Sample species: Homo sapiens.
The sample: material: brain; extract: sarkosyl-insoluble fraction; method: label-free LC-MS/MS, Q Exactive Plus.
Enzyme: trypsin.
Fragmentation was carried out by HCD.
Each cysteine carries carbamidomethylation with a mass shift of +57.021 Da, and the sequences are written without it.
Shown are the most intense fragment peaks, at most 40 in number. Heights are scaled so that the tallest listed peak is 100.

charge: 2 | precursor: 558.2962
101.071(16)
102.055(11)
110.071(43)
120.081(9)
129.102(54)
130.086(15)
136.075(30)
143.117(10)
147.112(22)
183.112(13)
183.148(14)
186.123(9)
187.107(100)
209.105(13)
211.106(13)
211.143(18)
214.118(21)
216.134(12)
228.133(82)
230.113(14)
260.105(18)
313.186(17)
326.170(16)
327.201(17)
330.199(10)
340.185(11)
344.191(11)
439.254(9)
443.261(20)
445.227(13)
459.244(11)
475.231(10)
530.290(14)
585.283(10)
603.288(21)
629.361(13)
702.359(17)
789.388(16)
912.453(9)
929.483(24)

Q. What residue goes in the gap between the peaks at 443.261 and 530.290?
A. For a gap of 87.029, the match is serine (S), with residue mass 87.032.

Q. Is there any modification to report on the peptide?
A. None to report.

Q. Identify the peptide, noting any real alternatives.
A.
#1 LNVCVSKQPA: 0.99

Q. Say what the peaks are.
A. imm Q at 101.07 | y2 at 187.11 | b2-17 at 211.11 | b2 at 228.13 | b3 at 327.20 | internal SKQ at 344.19 | y4 at 443.26 | internal CVSK at 475.23 | y5 at 530.29 | y6 at 629.36 | y7 at 789.39 | b8-17 at 912.45 | b8 at 929.48

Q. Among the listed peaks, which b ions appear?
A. b2, b3 and b8.

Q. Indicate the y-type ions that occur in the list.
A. y2, y4, y5, y6 and y7.

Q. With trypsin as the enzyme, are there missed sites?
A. 1 missed, following K7.

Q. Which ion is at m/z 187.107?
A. Peak at m/z 187.107, assigned y2: the last 2 residues (PA), charge 1+.